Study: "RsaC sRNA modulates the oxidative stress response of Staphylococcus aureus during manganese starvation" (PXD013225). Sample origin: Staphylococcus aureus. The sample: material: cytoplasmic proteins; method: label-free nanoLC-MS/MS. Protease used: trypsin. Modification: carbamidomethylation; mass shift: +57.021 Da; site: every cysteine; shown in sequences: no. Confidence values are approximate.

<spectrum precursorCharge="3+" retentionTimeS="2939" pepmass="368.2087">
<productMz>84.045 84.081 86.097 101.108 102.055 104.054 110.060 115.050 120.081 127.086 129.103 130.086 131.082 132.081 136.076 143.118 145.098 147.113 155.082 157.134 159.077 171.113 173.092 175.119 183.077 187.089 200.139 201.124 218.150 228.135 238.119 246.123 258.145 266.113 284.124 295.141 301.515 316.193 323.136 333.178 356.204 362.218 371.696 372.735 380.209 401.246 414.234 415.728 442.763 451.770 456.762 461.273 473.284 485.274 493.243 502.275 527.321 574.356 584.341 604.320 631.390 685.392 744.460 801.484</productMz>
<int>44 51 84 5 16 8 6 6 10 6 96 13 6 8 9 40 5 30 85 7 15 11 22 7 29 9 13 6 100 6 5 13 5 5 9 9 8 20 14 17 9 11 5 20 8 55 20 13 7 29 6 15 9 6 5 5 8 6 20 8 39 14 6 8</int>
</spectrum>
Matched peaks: 147.113 -> y1 +K, 218.150 -> y2 +A, 333.178 -> y3 +D, 461.273 -> y4 +K, 574.356 -> y5 +L, 316.193 -> y6²⁺ +G, 744.460 -> y7 +L, 372.735 -> y7²⁺, 801.484 -> y8 +G, 401.246 -> y8²⁺, 451.770 -> y9²⁺ +T, 301.515 -> y9³⁺, 129.103 -> y1-H2O, 130.086 -> y1-NH3, 200.139 -> y2-H2O, 201.124 -> y2-NH3, 442.763 -> y9-H2O²⁺, 183.077 -> b2-H2O, 284.124 -> b3-H2O, 102.055 -> a1, 173.092 -> a2, 131.082 -> int(TG-CO), 143.118 -> int(GL-CO), 159.077 -> int(TG), 171.113 -> int(GL), 228.135 -> int(GLG), 414.234 -> int(GLKD), 84.045 -> imm. E-H2O, 84.081 -> imm. K-NH3, 86.097 -> imm. L/I, 101.108 -> imm. K
Best match: EATGLGLKDAK (99%)
Mods: none
Matched intensity: 68%
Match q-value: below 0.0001
Protein match: Large ribosomal subunit protein bL12 (rplL, P66061)
Precursor neutral mass: 1101.604 Da
Order not shown by the fragments: E1-A2